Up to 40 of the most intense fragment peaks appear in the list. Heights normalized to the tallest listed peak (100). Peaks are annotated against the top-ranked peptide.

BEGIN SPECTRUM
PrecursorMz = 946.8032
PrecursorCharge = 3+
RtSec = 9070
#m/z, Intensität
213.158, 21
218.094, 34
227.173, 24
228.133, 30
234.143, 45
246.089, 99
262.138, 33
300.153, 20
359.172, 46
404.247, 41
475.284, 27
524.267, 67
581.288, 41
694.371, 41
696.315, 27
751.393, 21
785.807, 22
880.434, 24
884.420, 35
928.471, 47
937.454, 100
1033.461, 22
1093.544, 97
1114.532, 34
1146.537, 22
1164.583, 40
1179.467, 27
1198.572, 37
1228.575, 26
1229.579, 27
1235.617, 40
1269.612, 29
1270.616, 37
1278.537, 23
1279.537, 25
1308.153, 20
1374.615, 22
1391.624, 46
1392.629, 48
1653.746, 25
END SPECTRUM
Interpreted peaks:
234.14  y2 +SK
404.25  y4 +GI
475.28  y5 +A
751.39  y7 +FE
880.43  y8 +E
937.45  y9 +G
1093.54  y11 +GV
1164.58  y12 +A
1235.62  y13 +A
246.09  b2 +NM
359.17  b3 +I
1179.47  b12
1278.54  b13 +V
1391.62  b14 +L
218.09  a2
213.16  internal VL
227.17  internal LI
228.13  internal AGV
1279.54  b13 isotope
1392.63  b14 isotope
Peptide matches:
1. NMITGTSQADCGVLIVAAGVGEFEAGISK - 99%
Modifications: none
Bonds covered: 14 of 28
Source protein: Elongation factor 1-alpha (LOC115578801, A0A671YTV1)
Residues: 101-129
Protein's organism: Sparus aurata
Measured neutral mass: 2837.388 Da

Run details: Biological source: Sparus aurata. The sample: material: skin mucus; treatment: repeated net-handling. Digest: trypsin. Acquired on Q Exactive.